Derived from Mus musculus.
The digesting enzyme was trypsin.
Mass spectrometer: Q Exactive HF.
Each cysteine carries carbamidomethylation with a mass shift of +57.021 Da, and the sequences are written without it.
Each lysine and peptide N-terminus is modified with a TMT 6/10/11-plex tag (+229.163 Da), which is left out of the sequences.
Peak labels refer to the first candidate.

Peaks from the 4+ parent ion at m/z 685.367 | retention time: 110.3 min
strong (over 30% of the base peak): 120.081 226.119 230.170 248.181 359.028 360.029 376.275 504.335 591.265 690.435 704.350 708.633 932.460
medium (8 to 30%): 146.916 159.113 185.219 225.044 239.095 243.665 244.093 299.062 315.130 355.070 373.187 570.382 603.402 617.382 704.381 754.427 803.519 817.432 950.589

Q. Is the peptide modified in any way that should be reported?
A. No modifications to list.

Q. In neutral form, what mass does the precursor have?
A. Taking the proton mass 1.00728 off the m/z and then multiplying by 4 gives 2737.439 Da.

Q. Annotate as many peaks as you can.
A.
m/z 376.275: y1
m/z 504.335: y2
m/z 603.402: y3
m/z 690.435: y4
m/z 803.519: y5
m/z 950.589: y6
m/z 591.265: b3
m/z 704.350: b4
m/z 817.432: b5
m/z 932.460: b6
m/z 226.119: int. PQ
m/z 244.093: int. NE
m/z 315.130: int. NEA
m/z 373.187: int. PQF
m/z 120.081: imm. F
m/z 230.170: tag ion

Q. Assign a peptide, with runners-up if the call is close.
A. DMDLIDVNEAFAPQFLSVQK [very high]

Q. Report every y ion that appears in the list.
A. y1, y2, y3, y4, y5 and y6.

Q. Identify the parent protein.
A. 3-ketoacyl-CoA thiolase, mitochondrial (Acaa2, Q8BWT1), residues 313 to 332.

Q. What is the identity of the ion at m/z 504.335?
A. That's y2 at m/z 504.335, in other words the last 2 residues (QK), charge 1+.

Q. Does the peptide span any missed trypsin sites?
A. Missed sites: 0.